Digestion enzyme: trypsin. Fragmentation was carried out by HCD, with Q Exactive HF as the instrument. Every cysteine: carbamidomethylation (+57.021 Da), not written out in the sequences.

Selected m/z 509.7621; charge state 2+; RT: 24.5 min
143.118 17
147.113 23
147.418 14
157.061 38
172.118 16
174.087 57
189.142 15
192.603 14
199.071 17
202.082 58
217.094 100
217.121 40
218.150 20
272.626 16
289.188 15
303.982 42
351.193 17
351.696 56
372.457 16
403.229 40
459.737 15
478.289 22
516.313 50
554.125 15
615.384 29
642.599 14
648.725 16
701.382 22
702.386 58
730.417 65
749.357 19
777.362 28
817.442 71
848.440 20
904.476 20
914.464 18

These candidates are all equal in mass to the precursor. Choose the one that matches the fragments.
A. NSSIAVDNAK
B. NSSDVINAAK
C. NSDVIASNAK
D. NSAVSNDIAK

The peptide is NSSDVINAAK (B).

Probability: 99%
Assignments: y8 at 817.442; y7 at 730.417; b2 at 202.082; a2 at 174.087; y5 at 516.313; y4 at 403.229; y6 at 615.384; y1 at 147.113; y2 at 218.150; y9 at 904.476; y3 at 289.188